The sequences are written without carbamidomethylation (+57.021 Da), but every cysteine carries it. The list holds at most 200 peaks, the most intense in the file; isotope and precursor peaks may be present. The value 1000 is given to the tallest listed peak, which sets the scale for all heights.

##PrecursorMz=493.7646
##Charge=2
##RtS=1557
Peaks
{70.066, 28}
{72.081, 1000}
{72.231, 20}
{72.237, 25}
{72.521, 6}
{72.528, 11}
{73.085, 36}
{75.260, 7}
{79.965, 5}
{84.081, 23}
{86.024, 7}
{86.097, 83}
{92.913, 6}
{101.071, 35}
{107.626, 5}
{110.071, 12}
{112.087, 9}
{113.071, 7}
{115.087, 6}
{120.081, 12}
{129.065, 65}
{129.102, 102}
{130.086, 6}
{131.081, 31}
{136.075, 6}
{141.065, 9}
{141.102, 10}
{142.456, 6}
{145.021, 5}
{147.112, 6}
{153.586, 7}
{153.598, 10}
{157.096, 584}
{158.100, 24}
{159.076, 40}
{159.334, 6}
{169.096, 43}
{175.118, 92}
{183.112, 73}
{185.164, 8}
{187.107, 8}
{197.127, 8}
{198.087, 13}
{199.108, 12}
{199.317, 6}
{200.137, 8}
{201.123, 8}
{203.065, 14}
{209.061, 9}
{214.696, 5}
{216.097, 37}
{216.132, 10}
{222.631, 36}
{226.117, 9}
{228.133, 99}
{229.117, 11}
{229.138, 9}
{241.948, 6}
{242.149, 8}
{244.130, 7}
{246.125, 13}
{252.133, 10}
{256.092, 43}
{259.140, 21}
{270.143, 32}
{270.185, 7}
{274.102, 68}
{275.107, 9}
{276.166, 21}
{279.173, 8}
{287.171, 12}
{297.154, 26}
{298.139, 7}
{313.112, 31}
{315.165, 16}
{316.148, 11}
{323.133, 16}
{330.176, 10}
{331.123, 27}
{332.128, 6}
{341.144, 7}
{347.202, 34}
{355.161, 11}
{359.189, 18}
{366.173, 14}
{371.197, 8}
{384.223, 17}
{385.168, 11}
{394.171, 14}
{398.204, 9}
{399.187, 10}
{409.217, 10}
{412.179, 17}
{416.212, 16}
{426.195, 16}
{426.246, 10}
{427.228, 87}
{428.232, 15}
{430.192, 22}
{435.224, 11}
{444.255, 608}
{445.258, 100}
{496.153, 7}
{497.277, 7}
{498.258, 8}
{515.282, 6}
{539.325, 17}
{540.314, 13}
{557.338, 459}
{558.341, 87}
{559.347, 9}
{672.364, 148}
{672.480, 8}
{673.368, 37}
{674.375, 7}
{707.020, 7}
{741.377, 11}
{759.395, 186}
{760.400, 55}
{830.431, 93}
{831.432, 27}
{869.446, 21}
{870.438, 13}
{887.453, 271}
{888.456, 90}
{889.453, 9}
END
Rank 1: VGASDLPATR
Confidence: 99%
Theoretical neutral mass: 985.5193 Da
Mass error: -4.7 ppm
Backbone bonds with an ion: 9 of 9
From protein: DUF3386 family protein (NITMOv2_2388, A0A0K2GCX5)
Taxon: Nitrospira moscoviensis
Measured neutral mass: 985.515 Da
Order not shown by the fragments: none
Peak labels:
m/z 70.066: imm P
m/z 72.081: imm V
m/z 86.097: imm L/I
m/z 101.071: int GA-28
m/z 112.087: imm R-17
m/z 129.065: int GA
m/z 129.102: a2
m/z 131.081: int AS-28
m/z 141.065: int AS-18
m/z 141.102: int PA-28
m/z 157.096: b2
m/z 158.100: b2+i
m/z 159.076: int AS
m/z 169.096: int PA
m/z 175.118: y1
m/z 198.087: int GAS-18
m/z 200.137: a3
m/z 201.123: int DL-28
m/z 203.065: int SD
m/z 216.097: int GAS
m/z 228.133: b3
m/z 229.117: int DL
m/z 229.138: b3+i
m/z 252.133: int PAT-18
m/z 256.092: int ASD-18
m/z 259.140: y2-17
m/z 270.143: int PAT
m/z 274.102: int ASD
m/z 275.107: int ASD+i
m/z 276.166: y2
m/z 279.173: y5(2+)
m/z 287.171: a4
m/z 297.154: b4-18
m/z 298.139: int SDL-18
m/z 315.165: b4
m/z 316.148: int SDL
m/z 330.176: y3-17
m/z 331.123: int GASD
m/z 332.128: int GASD+i
m/z 347.202: y3
m/z 371.197: y7-18(2+)
m/z 412.179: b5-18
m/z 426.246: y4-18
m/z 427.228: y4-17
m/z 428.232: y4-17+i
m/z 430.192: b5
m/z 435.224: y9-18(2+)
m/z 444.255: y4
m/z 445.258: y4+i
m/z 539.325: y5-18
m/z 540.314: y5-17
m/z 557.338: y5
m/z 558.341: y5+i
m/z 559.347: y5+2i
m/z 672.364: y6
m/z 673.368: y6+i
m/z 674.375: y6+2i
m/z 759.395: y7
m/z 760.400: y7+i
m/z 830.431: y8
m/z 831.432: y8+i
m/z 869.446: y9-18
m/z 887.453: y9
m/z 888.456: y9+i
m/z 889.453: y9+2i

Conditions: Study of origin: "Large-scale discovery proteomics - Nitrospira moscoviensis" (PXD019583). This one is from Nitrospira moscoviensis. Conditions of this sample: run type: fraction series; strain: M-1; genome: NZ_CP011801.1; material: cells; medium: NOB mineral salts medium with nitrite; setting: membrane bioreactor, steady state; extract: soluble protein fraction, high pH reversed-phase fractionated; fraction: high pH fraction 8. Enzyme used for proteolysis: trypsin. Instrument used: Q Exactive.